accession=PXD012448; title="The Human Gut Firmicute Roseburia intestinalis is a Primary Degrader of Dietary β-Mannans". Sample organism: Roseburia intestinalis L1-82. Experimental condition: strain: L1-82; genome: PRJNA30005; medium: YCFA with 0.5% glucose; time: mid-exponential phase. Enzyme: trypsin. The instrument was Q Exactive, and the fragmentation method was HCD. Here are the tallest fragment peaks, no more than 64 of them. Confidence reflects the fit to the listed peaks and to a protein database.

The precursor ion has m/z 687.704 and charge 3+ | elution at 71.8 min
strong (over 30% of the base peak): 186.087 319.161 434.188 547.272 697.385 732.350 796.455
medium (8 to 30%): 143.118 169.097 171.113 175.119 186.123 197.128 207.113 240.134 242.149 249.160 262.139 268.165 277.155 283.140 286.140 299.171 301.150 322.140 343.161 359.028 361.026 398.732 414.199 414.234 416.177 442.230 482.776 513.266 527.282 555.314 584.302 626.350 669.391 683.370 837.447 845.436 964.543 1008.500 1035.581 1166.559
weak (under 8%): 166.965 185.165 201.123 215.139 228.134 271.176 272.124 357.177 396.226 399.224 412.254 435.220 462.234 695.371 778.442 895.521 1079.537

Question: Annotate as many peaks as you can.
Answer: 262.14: y2, 319.16: y3, 434.19: y4, 547.27: y5, 732.35: y7, 845.44: y8, 1008.50: y9, 1079.54: y10, 1166.56: y11, 171.11: b2, 399.22: b4, 555.31: b6, 626.35: b7, 697.39: b8, 796.46: b9, 895.52: b10, 301.15: y3-H2O, 416.18: y4-H2O, 778.44: b9-H2O, 1035.58: b12-H2O, 143.12: a2, 669.39: a8, 186.09: int GQ, 186.12: int GK, 228.13: int GVA, 242.15: int QI, 249.16: int YI-CO, 272.12: int DGV, 277.16: int YI, 286.14: int GID, 299.17: int IGQ, 322.14: int SAY, 343.16: int GIDG, 357.18: int QID, 412.25: int IGQI, 414.20: int GQID, 414.23: int IDGK, 435.22: int SAYI, 462.23: int YIGQ

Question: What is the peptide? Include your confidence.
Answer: LGIDGVAAVVSAYIGQIDGKD (confidence 99%)